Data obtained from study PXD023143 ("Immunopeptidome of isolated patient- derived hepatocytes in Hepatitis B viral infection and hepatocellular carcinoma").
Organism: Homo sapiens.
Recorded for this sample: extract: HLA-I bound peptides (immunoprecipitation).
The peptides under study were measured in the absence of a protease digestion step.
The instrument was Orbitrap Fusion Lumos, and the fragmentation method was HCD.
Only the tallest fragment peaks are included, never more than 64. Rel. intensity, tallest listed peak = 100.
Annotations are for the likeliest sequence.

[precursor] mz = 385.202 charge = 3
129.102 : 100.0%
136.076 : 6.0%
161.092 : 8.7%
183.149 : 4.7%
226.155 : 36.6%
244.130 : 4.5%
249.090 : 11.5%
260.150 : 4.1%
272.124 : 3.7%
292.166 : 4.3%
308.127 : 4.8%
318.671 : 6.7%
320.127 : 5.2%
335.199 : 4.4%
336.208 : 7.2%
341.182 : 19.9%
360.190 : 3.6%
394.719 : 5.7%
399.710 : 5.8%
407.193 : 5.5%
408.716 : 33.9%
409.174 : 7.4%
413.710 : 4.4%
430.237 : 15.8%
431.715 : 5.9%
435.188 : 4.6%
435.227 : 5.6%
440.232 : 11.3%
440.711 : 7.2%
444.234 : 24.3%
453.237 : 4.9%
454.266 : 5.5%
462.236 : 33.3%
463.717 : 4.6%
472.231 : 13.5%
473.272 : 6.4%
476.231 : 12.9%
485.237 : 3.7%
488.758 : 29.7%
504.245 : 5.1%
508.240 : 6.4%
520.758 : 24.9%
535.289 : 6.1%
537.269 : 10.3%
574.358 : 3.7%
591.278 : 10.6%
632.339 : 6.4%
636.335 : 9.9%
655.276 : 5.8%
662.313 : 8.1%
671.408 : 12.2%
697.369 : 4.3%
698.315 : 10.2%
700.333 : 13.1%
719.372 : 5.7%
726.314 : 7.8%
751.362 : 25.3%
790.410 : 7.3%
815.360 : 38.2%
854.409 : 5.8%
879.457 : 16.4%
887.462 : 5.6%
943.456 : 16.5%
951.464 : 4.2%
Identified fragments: 161.092 -> y2 +AA, 308.127 -> y3 +M[+15.9949], 409.174 -> y4 +T, 537.269 -> y5 +K, 700.333 -> y6 +Y, 815.360 -> y7 +D, 943.456 -> y8 +K, 472.231 -> y8^2, 520.758 -> y9^2 +P, 454.266 -> b4, 244.130 -> y3-CH4SO, 473.272 -> y5-CH4SO, 636.335 -> y6-CH4SO, 751.362 -> y7-CH4SO, 879.457 -> y8-CH4SO, 440.232 -> y8-CH4SO^2, 463.717 -> y8-NH3^2, 488.758 -> y9-CH4SO^2, 183.149 -> a2, 320.127 -> int(TM[+15.9949]A), 341.182 -> int(PKD), 407.193 -> int(KDY), 504.245 -> int(PKDY), 508.240 -> int(DYKT), 535.289 -> int(KDYK), 632.339 -> int(PKDYK), 136.076 -> imm. Y
Call: IPKDYKTM[+15.9949]AA
Certainty: 0.99
Other candidates: n/a
Molecular formula: C51H84N12O16S
Share of listed intensity explained: 42%
Bonds covered: 8 of 9
Protein match: cAMP-dependent protein kinase type I-alpha regulatory subunit (PRKAR1A, P10644)
Position in protein: 118-127
Taxon: Homo sapiens
Neutral mass: 1152.584 Da